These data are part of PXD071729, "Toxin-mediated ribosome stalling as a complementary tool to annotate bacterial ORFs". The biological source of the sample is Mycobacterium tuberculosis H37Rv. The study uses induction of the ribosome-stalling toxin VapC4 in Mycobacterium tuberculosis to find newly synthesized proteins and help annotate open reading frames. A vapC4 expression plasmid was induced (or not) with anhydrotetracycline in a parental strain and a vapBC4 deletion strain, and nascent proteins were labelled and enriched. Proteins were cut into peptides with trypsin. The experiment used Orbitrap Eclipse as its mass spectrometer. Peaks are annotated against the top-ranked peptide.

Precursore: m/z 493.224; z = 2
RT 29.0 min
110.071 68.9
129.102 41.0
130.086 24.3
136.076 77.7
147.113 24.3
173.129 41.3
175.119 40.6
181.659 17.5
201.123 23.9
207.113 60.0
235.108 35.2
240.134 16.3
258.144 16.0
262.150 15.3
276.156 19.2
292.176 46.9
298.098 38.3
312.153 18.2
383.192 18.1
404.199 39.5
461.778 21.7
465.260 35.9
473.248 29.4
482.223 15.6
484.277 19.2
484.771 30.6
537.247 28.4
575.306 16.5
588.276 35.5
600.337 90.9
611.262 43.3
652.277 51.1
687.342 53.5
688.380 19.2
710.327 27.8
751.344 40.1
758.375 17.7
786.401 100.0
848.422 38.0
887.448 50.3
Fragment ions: 136.076 immonium Y, 207.113 a2, 687.342 y7-CH4SO, 652.277 y6, 175.119 y1, 751.344 y7, 588.276 y6-CH4SO, 235.108 b2, 473.248 y5-CH4SO, 537.247 y5
Proposed peptides: {"YAVDGTM(ox)GR": "99%"}
Monoisotopic mass: 984.4335 Da | Protein's organism: Mycobacterium tuberculosis | Neutral mass: 984.433 Da | Order not fixed by the main ion series: Y1-A2, G5-G8